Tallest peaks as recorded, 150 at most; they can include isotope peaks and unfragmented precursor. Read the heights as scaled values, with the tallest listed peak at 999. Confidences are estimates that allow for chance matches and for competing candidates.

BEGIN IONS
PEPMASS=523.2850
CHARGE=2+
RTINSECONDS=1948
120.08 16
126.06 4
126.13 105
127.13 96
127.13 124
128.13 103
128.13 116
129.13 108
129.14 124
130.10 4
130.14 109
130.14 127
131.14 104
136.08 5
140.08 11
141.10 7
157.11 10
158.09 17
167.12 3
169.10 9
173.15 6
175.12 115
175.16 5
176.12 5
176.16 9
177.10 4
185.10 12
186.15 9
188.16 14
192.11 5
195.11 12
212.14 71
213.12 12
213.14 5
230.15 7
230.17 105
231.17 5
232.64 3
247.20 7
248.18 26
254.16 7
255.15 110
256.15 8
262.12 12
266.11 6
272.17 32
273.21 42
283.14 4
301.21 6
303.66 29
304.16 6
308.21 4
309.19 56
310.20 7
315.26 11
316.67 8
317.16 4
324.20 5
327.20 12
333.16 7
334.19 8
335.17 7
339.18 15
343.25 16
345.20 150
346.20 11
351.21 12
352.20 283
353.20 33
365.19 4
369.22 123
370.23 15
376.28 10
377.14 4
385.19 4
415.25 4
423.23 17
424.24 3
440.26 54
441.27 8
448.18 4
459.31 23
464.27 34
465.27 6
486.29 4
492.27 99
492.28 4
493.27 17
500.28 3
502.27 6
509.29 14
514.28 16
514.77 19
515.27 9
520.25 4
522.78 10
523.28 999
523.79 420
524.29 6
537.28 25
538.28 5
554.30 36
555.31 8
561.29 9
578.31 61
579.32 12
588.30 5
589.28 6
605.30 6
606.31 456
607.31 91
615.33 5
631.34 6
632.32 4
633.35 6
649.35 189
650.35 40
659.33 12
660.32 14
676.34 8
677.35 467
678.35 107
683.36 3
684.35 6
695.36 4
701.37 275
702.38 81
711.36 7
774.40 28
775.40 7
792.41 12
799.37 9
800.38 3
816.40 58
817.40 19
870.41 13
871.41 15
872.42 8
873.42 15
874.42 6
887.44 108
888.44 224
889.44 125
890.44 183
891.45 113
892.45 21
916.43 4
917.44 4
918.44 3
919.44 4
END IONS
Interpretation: [TMT6plex]-DFNAPPR, near certain
Molecular formula: C44[13C]4H73N12[15N]O13 | Calculated mass: 1044.5555 Da | Precursor mass error: -0.1 ppm | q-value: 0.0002 | Protein match: Eukaryotic translation initiation factor 2 subunit 3 (eIF2gamma, Q24208) | Protein positions: 248-254 | Precursor neutral mass: 1044.555 Da | Residues whose order the peaks leave open: none
Ion assignments: 120.08 is F immonium; 126.13 is reporter; 127.13 is reporter; 127.13 is reporter; 128.13 is reporter; 128.13 is reporter; 129.13 is reporter; 129.14 is reporter; 130.14 is reporter; 130.14 is reporter; 131.14 is reporter; 141.10 is internal AP-CO; 157.11 is y1-H2O+; 158.09 is y1-NH3+; 167.12 is internal PP-CO; 169.10 is internal AP; 175.12 is y1+; 176.12 is y1+ isotope; 195.11 is internal PP; 230.17 is whole tag; 231.17 is whole tag isotope; 254.16 is y2-H2O+; 255.15 is y2-NH3+; 256.15 is y2-NH3+ isotope; 262.12 is internal FN; 272.17 is y2+; 283.14 is internal NAP; 333.16 is internal FNA; 345.20 is b1+; 346.20 is b1+ isotope; 351.21 is y3-H2O+; 352.20 is y3-NH3+; 353.20 is y3-NH3+ isotope; 369.22 is y3+; 370.23 is y3+ isotope; 423.23 is y4-NH3+; 424.24 is y4-NH3+ isotope; 440.26 is y4+; 441.27 is y4+ isotope; 464.27 is a2+; 465.27 is a2+ isotope; 492.27 is b2+; 493.27 is b2+ isotope; 514.28 is precursor-H2O++; 514.77 is precursor-NH3++; 515.27 is precursor-NH3++ isotope; 523.28 is precursor++; 523.79 is precursor++ isotope; 524.29 is precursor++ 2nd isotope; 537.28 is y5-NH3+; 538.28 is y5-NH3+ isotope; 554.30 is y5+; 555.31 is y5+ isotope; 578.31 is a3+; 579.32 is a3+ isotope; 588.30 is b3-H2O+; 589.28 is b3-NH3+; 606.31 is b3+; 607.31 is b3+ isotope; 649.35 is a4+; 650.35 is a4+ isotope; 659.33 is b4-H2O+; 660.32 is b4-NH3+; 677.35 is b4+; 678.35 is b4+ isotope; 684.35 is y6-NH3+; 701.37 is y6+; 702.38 is y6+ isotope; 774.40 is b5+; 775.40 is b5+ isotope

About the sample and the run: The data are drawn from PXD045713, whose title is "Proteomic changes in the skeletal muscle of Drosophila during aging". Sample: Drosophila melanogaster. The sample: run type: fraction series; strain: w1118; material: thorax (skeletal muscle), male; mixed conditions: age 1 week and 8 weeks; fraction: 11. Protein digestion was performed with trypsin. Acquired on Orbitrap Fusion with HCD.